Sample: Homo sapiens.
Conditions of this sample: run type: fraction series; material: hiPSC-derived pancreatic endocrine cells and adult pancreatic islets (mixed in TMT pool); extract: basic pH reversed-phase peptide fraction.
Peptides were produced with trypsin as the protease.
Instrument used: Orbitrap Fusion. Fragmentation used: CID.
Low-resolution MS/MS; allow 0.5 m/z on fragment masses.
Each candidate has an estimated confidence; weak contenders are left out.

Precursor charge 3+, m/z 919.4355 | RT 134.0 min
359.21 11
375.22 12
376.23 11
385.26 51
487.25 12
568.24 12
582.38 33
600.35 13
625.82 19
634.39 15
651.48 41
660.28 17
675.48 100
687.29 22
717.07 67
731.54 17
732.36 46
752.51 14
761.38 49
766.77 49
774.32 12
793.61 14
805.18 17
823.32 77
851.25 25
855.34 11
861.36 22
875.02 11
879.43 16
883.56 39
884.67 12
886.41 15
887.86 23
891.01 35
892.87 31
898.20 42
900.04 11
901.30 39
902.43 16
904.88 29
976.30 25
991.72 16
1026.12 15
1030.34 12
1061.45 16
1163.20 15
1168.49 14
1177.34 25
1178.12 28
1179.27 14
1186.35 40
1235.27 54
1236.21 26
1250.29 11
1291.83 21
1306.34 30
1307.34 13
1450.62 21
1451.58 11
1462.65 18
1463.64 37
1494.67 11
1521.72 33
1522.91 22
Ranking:
#1 [+229.1629]-EQFGNNPFSSLAGN[+0.9840]SDSSSSQPLR: 90%
Formula: C113[13C]4H179N32[15N]O44 | Precursor mass error: -1.5 ppm | From protein: Ubiquilin-4 (UBQLN4, Q9NRR5) | Position in protein: 299-322
Assigned peaks: 385.26 [y3+]; 600.35 [y5+]; 687.29 [y6+]; 774.32 [y7+]; 861.36 [y8+]; 1306.34 [y13+]; 359.21 [b1+]; 487.25 [b2+]; 805.18 [b5+]; 1163.20 [b8+]; 1250.29 [b9+]; 625.82 [b9++]; 1450.62 [b11+]; 1521.72 [b12+]; 761.38 [b12++]; 891.01 [b15++]; 991.72 [b17++]; 1186.35 [b21++]; 1291.83 [b23++]; 901.30 [b6-H2O+]; 1177.34 [b21-H2O++]; 976.30 [y9+ or y19++]; 1235.27 [y12+ or b22++]; 902.43 [b6-H2O+ isotope]; 1307.34 [y13+ isotope]; 1451.58 [b11+ isotope]; 1522.91 [b12+ isotope]